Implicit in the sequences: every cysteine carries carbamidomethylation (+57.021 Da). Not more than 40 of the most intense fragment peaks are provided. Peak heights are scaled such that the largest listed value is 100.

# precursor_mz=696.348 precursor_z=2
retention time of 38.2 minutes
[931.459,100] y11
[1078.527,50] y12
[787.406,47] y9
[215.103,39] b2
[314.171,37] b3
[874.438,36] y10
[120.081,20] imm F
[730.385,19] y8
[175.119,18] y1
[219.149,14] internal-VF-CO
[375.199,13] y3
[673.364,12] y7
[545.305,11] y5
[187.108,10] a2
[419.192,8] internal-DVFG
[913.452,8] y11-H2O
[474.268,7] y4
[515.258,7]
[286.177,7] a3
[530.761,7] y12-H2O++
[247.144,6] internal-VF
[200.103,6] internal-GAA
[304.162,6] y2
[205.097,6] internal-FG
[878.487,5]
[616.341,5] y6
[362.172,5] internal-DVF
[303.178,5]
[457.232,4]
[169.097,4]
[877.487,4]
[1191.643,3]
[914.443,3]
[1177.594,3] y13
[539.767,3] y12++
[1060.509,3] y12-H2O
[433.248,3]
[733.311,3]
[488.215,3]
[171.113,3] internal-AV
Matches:
* VDVFGSGGGAAVAER | 0.99
Elemental formula: C59H94N18O21
Calculated mass: 1390.6841 Da
Explained intensity: 92%
Backbone bonds with an ion: 13 of 14
Protein match: Iron-sulfur cluster carrier protein (FRAAL6085, Q0RCW5)
Position in protein: 296-310
Protein's organism: Frankia alni
Residues the ladder does not order: V1-D2

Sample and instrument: The sample is from Frankia alni ACN14a. Recorded for this sample: strain: ACN14a. For digestion, trypsin was used. The peptides were measured on Q Exactive.